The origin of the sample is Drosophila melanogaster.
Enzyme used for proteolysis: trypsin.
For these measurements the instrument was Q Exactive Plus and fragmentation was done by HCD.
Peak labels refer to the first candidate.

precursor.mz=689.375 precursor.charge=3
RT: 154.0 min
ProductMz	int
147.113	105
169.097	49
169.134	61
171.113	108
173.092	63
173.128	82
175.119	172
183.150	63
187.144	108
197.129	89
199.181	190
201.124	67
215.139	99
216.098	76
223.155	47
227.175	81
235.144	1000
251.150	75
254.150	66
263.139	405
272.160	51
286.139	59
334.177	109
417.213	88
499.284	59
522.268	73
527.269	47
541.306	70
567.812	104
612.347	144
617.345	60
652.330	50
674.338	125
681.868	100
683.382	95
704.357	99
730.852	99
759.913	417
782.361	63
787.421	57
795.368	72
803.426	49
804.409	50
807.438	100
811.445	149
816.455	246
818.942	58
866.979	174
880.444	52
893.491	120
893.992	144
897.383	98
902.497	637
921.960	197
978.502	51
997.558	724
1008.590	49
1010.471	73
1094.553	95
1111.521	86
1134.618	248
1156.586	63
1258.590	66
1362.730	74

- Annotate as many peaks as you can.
  175.119 [y1 +R]; 527.269 [y4 +HTN]; 674.338 [y5 +F]; 787.421 [y6 +I]; 997.558 [y8 +PL]; 499.284 [y8^2]; 1134.618 [y9 +H]; 567.812 [y9^2]; 617.345 [y10^2 +V]; 1362.730 [y11 +E]; 681.868 [y11^2]; 759.913 [y13^2 +GV]; 816.455 [y14^2 +L]; 866.979 [y15^2 +T]; 902.497 [y16^2 +A]; 263.139 [b2 +YV]; 334.177 [b3 +A]; 893.491 [y16-H2O^2]; 893.992 [y16-NH3^2]; 417.213 [b4-H2O]; 235.144 [a2]; 171.113 [int VA]; 173.092 [int AT]; 187.144 [int TL-CO]; 197.129 [int TL-H2O]; 199.181 [int LI-CO]; 215.139 [int TL]; 216.098 [int TN]; 227.175 [int LI]; 254.150 [int VAT-H2O]; 272.160 [int VAT]; 286.139 [int GVE]

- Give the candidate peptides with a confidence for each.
  YVATLGVEVHPLIFHTNR - confident

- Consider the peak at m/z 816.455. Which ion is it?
  m/z 816.455 corresponds to y14^2, i.e. the last 14 residues (LGVEVHPLIFHTNR), charge 2+.

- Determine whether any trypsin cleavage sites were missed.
  No missed sites.

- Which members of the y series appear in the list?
  y1, y4, y5, y6, y8, y9, y10, y11, y13, y14, y15 and y16.

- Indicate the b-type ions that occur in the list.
  b2 and b3.